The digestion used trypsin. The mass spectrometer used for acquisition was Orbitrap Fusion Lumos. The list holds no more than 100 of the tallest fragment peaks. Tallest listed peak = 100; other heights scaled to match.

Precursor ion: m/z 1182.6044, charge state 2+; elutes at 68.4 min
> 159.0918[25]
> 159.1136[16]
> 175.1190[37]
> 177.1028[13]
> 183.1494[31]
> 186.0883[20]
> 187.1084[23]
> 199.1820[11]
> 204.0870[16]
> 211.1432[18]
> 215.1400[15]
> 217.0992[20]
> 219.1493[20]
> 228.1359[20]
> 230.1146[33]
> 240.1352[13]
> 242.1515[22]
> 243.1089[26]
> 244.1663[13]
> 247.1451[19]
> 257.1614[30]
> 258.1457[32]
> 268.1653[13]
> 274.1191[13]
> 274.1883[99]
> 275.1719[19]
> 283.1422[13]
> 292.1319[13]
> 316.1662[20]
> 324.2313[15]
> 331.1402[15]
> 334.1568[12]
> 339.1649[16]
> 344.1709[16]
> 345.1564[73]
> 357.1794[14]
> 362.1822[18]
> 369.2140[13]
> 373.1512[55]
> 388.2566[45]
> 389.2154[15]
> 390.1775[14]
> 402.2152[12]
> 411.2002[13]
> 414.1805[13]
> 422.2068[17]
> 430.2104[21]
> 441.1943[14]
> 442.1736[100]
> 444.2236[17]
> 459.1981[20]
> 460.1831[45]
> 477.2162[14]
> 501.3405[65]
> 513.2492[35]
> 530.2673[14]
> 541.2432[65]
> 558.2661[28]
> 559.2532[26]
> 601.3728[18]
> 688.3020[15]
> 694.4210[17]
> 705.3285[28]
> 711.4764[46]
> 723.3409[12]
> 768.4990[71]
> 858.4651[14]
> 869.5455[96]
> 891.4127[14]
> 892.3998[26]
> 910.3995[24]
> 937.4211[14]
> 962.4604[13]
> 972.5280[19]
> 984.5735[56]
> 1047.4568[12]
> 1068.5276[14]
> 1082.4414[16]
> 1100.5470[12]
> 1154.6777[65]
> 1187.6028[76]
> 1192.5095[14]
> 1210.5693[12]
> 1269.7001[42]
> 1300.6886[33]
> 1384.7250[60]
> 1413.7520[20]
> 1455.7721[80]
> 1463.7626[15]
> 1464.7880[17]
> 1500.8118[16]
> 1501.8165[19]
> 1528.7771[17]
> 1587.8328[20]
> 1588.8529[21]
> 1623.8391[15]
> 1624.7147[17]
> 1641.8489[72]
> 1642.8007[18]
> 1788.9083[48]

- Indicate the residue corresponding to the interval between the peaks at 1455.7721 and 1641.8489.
  The spacing comes out at 186.0768. That corresponds to tryptophan (W), residue mass 186.0793.

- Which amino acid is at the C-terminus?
  The residue is lysine (K).

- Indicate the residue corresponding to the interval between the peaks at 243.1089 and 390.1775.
  Peak-to-peak difference 147.0686; matches phenylalanine (F), residue mass 147.0684.

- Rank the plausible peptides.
  1) QGGFSVFWADDGLDTGPILLQK (0.99)

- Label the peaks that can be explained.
  159.0918	W immonium
159.1136	internal SV-CO
183.1494	internal PI-CO
186.0883	b2
187.1084	internal SV
211.1432	internal PI
219.1493	internal VF-CO
242.1515	internal LQ
243.1089	b3
247.1451	internal VF
257.1614	y2-H2O
258.1457	y2-NH3
268.1653	internal GPI
274.1191	internal GFS-H2O
275.1719	y2
292.1319	internal GFS
334.1568	internal FW
362.1822	a4
369.2140	internal TGPI
373.1512	b4-NH3
388.2566	y3
390.1775	b4
459.1981	b5-H2O
460.1831	b5-NH3
501.3405	y4
558.2661	b6-H2O
559.2532	b6-NH3
711.4764	y6
723.3409	b7
768.4990	y7
869.5455	y8
891.4127	b8-H2O
892.3998	b8-NH3
962.4604	b9-H2O
984.5735	y9
1154.6777	y11
1192.5095	b11-H2O
1269.7001	y12
1384.7250	y13
1455.7721	y14
1623.8391	y15-H2O
1641.8489	y15
1788.9083	y16